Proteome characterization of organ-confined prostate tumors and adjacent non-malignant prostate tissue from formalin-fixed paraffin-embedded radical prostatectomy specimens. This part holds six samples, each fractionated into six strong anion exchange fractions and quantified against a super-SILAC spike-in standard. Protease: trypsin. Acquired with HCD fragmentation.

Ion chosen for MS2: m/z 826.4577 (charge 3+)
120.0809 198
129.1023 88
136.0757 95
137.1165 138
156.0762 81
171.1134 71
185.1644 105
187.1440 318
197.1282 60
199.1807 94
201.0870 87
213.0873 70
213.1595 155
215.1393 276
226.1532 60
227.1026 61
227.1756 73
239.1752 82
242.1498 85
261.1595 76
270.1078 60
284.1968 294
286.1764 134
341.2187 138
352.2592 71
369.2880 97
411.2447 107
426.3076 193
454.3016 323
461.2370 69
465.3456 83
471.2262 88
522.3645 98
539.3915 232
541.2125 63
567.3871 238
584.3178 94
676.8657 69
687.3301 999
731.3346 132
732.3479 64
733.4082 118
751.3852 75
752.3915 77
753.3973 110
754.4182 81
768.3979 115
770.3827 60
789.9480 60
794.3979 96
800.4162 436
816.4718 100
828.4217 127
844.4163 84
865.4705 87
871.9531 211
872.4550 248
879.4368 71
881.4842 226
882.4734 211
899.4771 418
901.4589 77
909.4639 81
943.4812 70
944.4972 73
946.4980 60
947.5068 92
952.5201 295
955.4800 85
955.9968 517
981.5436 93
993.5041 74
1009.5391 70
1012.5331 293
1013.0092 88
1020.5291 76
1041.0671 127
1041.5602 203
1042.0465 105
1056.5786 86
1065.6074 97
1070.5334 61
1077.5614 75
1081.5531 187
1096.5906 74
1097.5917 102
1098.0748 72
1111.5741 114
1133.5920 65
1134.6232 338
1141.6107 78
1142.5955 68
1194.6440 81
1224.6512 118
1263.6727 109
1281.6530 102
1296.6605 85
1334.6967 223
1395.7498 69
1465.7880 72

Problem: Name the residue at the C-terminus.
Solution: It is lysine (K).

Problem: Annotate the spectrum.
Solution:
mz,ion
461.2370,y4
687.3301,y6
800.4162,y7
899.4771,y8
1141.6107,y10
871.9531,y15²⁺
955.9968,y17²⁺
1012.5331,y18²⁺
1097.5917,y20²⁺
171.1134,b2
284.1968,b3
454.3016,b5
567.3871,b6
733.4082,b14²⁺
789.9480,b15²⁺
129.1023,y1-H2O
426.3076,a5
539.3915,a6
341.2187,int GLLG
731.3346,int PKNDFE
120.0809,immonium F
872.4550,y15²⁺ iso1

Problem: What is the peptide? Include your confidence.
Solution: LGLLGLPAPKNDFEIVLPENAEK [90%]